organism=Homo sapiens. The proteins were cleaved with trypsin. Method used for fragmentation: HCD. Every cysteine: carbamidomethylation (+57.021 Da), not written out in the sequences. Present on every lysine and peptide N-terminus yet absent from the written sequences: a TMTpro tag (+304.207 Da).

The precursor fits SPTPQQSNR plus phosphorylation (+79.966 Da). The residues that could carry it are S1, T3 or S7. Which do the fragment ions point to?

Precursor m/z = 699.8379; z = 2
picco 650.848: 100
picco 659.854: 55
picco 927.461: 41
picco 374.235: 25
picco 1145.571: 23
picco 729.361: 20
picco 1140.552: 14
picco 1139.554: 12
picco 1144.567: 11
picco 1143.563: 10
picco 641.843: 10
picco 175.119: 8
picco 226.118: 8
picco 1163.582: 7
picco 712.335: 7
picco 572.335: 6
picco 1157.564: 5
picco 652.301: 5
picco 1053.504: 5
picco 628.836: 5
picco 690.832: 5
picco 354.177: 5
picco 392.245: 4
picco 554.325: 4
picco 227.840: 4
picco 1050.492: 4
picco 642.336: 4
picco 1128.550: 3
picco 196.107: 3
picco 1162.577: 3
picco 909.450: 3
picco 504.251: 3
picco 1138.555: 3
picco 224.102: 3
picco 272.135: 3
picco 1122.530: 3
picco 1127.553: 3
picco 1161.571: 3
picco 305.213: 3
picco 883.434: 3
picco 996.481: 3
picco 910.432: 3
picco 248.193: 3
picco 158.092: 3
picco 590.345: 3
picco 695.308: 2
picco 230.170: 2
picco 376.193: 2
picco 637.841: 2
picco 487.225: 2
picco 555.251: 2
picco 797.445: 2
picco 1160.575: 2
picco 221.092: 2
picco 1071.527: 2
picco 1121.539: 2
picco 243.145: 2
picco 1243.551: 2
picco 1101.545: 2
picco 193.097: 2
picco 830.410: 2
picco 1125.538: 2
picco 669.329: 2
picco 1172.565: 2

A fit to y(7) at 830.410 and y(8) at 927.461 is obtained with S1 and not with T3. Looking at y(4) at 504.251, y(6) at 729.361 and y(8) at 927.461, the match is with S1, not with S7. S1 is the site: S(+79.97)PTPQQSNR.

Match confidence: 0.99
Annotation: 175.12 y(1), 376.19 y(3), 504.25 y(4), 729.36 y(6), 830.41 y(7), 927.46 y(8), 158.09 y(1)-NH3, 272.14 y(2)-NH3, 487.23 y(4)-NH3, 712.34 y(6)-NH3, 909.45 y(8)-H2O, 910.43 y(8)-NH3, 572.34 b(3)-H3PO4, 652.30 b(3)-H2O, 797.45 b(5)-H3PO4, 650.85 p-H3PO4^2, 690.83 p-H2O^2, 226.12 int. PQ, 354.18 int. PQQ, 555.25 int. PQQSN, 305.21 intact tag